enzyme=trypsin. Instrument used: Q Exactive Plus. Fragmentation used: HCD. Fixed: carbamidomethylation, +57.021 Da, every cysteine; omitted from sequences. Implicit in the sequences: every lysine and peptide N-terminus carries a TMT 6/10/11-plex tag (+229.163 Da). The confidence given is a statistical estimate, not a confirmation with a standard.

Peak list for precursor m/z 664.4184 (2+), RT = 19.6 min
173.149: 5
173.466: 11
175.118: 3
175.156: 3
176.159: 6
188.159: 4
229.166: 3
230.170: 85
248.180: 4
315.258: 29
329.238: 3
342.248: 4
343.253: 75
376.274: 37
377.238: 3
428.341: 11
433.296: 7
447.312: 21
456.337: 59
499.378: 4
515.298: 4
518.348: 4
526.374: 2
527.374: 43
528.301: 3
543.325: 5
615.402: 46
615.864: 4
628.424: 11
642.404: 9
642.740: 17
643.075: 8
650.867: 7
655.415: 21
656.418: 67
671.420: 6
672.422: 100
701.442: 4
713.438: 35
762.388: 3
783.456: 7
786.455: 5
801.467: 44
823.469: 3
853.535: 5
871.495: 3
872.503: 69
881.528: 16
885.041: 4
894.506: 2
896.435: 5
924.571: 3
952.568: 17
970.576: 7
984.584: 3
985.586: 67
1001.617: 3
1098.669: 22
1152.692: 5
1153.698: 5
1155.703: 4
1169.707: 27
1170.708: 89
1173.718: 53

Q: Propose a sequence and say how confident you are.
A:
1. LLAEGPAAK 99%

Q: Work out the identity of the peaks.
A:
y1+: 376.274
y2+: 447.312
y3+: 518.348
y4+: 615.402
y5+: 672.422
y6+: 801.467
y7+: 872.503
y8+: 985.586
b1+: 343.253
b2+: 456.337
b3+: 527.374
b4+: 656.418
b5+: 713.438
b7+: 881.528
b8+: 952.568
y6-H2O+: 783.456
a1+: 315.258
a2+: 428.341
a3+: 499.378
a4+: 628.424
a7+: 853.535
a8+: 924.571
parent-H2O++: 655.415
tag ion: 230.170

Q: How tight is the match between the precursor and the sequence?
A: The m/z should be 664.4211 in theory, so the error is -4.1 ppm.

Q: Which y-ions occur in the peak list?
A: y1, y2, y3, y4, y5, y6, y7 and y8.